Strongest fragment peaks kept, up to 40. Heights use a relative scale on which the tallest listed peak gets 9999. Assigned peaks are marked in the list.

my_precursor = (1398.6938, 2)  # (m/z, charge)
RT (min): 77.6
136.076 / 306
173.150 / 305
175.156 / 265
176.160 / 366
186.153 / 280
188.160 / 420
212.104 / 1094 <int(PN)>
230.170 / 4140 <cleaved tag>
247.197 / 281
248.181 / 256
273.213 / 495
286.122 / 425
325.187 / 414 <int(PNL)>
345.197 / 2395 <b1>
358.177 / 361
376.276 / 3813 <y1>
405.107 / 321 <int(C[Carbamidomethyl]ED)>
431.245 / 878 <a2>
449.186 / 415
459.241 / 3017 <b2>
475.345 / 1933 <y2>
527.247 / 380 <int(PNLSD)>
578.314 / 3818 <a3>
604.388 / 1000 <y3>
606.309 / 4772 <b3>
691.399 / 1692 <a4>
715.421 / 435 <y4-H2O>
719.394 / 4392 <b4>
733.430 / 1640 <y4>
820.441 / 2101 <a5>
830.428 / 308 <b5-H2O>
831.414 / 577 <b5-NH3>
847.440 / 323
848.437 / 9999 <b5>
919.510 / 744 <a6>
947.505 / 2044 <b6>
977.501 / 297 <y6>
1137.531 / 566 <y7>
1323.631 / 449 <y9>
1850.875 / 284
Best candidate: [TMT6plex]-DNFLEVPNLSDSVC[Carbamidomethyl]EDEEVK[TMT6plex]
Estimated probability: 0.99
Chemical formula: C114[13C]8H192N26[15N]2O44S; Monoisotopic mass: 2795.3577 Da; Precursor error: +5.5 ppm; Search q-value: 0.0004; Precursor neutral mass: 2795.373 Da; Order not fixed by the main ion series: P7-D11, S12-V13, E15-D16

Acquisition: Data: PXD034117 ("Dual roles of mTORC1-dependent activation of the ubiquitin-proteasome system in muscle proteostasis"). The analysed material came from Mus musculus. The sample: material: skeletal muscle. Digest: trypsin. Acquisition instrument: Q Exactive HF.